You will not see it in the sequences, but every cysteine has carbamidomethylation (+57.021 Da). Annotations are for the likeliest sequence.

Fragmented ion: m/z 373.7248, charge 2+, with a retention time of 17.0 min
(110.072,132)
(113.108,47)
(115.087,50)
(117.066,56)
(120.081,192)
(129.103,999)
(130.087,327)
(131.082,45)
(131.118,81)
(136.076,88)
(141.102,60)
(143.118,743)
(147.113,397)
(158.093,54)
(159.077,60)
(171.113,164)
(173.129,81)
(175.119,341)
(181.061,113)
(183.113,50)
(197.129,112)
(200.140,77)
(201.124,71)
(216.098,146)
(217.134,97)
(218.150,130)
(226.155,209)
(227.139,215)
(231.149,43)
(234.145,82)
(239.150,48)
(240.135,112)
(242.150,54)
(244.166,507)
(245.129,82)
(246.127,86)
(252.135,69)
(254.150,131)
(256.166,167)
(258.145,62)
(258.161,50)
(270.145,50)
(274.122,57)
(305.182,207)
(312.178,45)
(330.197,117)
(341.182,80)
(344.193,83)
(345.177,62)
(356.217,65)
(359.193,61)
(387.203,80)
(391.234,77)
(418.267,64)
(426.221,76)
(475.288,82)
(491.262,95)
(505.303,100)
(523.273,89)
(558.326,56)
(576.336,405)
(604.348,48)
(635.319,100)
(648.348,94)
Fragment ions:
y1+ 147.11
y2+ 218.15
y3+ 305.18
y4+ 418.27
y5+ 505.30
y6+ 576.34
b2+ 171.11
b3+ 242.15
y1-H2O+ 129.10
y1-NH3+ 130.09
y2-H2O+ 200.14
y2-NH3+ 201.12
y6-H2O+ 558.33
a2+ 143.12
internal VAS-H2O 240.14
internal VAS 258.15
internal ASLS 359.19
Best candidate: AVASLSAK - 0.98
PTMs: none; Formula: C32H59N9O11; Bonds covered: 6 of 7; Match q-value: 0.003; Precursor neutral mass: 745.435 Da; Order not fixed by the main ion series: A1-V2

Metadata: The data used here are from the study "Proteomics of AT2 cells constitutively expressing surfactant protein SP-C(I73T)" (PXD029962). Species: Mus musculus. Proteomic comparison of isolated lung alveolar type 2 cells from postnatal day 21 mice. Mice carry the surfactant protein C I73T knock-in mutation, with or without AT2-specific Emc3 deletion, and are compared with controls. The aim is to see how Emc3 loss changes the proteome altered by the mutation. Recorded for this sample: strain: C57BL/6J; material: isolated lung alveolar type 2 cells; genotype: Sftpc I73T knock-in with Emc3 deletion in AT2 cells (I73T/CreERT;Emc3 flox/flox). Digest: trypsin. Instrument: Q Exactive HF; fragmentation: HCD.